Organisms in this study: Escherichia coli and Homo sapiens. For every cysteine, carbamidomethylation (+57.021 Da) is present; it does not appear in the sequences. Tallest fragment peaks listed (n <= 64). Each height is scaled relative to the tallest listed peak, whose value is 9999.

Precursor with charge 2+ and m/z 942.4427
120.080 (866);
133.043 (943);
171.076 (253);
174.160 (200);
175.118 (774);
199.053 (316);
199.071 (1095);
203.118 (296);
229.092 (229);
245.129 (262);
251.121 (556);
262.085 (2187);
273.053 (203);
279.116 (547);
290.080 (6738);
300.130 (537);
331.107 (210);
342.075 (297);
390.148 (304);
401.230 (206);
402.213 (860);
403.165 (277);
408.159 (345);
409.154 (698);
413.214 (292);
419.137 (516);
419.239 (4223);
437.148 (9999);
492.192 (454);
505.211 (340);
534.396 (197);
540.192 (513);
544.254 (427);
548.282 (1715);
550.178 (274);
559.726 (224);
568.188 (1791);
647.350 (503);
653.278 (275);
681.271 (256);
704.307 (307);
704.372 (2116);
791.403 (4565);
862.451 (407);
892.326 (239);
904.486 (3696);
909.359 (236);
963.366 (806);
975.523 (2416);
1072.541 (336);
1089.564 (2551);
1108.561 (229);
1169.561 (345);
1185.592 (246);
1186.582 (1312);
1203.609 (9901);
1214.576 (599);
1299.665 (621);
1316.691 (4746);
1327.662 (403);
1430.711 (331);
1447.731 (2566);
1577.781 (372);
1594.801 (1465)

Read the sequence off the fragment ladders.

The precursor is at m/z 942.4427, its charge is 2+, and its neutral mass is 1882.871 Da.

The y-ion series, read from the C-terminus, with a start of 19.018 (water plus a proton):
y1 175.118: +156.100 = R
y3 419.239: +244.121 = a gap, perhaps F + P, or L/I + M
y4 548.282: +129.043 = E
y5 647.350: +99.068 = V
y6 704.372: +57.022 = G
y7 791.403: +87.031 = S
y8 904.486: +113.083 = L/I
y9 975.523: +71.037 = A
y10 1089.564: +114.041 = N
y11 1203.609: +114.045 = N
y12 1316.691: +113.082 = L/I
y13 1447.731: +131.040 = M
y14 1594.801: +147.070 = F
Remainder from the last y ion to MH+: 289.08 = a gap, perhaps C(+57.02) + E

Start at 1.007 (a proton) and follow the b series from the N-terminus:
b2 290.080: +289.073 = a gap, perhaps C(+57.02) + E
b3 437.148: +147.068 = F
b4 568.188: +131.040 = M
b5 681.271: +113.083 = L/I
b7 909.359: +228.088 = a gap, perhaps M + P, or N + N

Combined: [289.073 Da]FMLNNALSGVE[244.121 Da]R. These steps give only the mass of each gap. L is written for L/I.

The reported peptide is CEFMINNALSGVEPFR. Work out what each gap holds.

The gap of 289.073 is C[Carbamidomethyl]E, calculated 289.073.
The gap of 244.121 is PF, calculated 244.121.
Whole peptide: calculated 1882.871 Da, measured 1882.871.

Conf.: 99%
Fragment matches: imm F (120.080) | a1 (133.043) | y1 (175.118) | internal NN (229.092) | internal MI (245.129) | internal FM-CO (251.121) | a2 (262.085) | internal FM (279.116) | b2 (290.080) | internal NNA (300.130) | internal EFM-H2O (390.148) | y3-H2O (401.230) | y3-NH3 (402.213) | internal EFM (408.159) | a3 (409.154) | internal INNA (413.214) | b3-H2O (419.137) | y3 (419.239) | b3 (437.148) | a4 (540.192) | y4 (548.282) | b4-H2O (550.178) | b4 (568.188) | y5 (647.350) | a5 (653.278) | b5 (681.271) | y6 (704.372) | y7 (791.403) | b7-NH3 (892.326) | y8 (904.486) | b7 (909.359) | b8-NH3 (963.366) | y9 (975.523) | y10-NH3 (1072.541) | y10 (1089.564) | y11-H2O (1185.592) | y11-NH3 (1186.582) | y11 (1203.609) | y12-NH3 (1299.665) | y12 (1316.691) | y13-NH3 (1430.711) | y13 (1447.731) | y14-NH3 (1577.781) | y14 (1594.801)